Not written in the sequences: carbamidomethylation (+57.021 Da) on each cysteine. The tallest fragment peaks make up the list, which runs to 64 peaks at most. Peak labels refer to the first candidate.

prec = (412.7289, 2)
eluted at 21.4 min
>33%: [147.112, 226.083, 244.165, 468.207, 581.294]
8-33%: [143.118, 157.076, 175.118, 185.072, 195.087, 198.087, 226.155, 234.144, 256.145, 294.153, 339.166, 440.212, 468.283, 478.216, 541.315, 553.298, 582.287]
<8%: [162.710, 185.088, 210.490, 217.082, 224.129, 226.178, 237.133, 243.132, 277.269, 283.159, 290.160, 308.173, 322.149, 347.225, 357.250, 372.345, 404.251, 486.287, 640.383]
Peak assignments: 147.112 y1 +K, 244.165 y2 +P, 357.250 y3 +L, 486.287 y4 +E, 226.083 b2 +QD(-h2o), 339.166 b3 +L, 468.207 b4 +E, 581.294 b5 +L, 226.155 y2-H2O, 468.283 y4-H2O, 198.087 a2, 440.212 a4, 553.298 a5, 243.132 internal LE
Best candidate: QD(-h2o)LELPK
Probability correct: 65%
Not ruled out: QDLE(-h2o)LPK (confidence 20%)
Too few site-determining ions to place the modification firmly.
Protein: Glycodelin (PAEP, P09466)
Location: 26-32
Observed mass: 823.443 Da

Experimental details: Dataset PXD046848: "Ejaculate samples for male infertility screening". organism=Homo sapiens. The proteins underwent trypsin digestion. Instrument of acquisition: Q Exactive HF.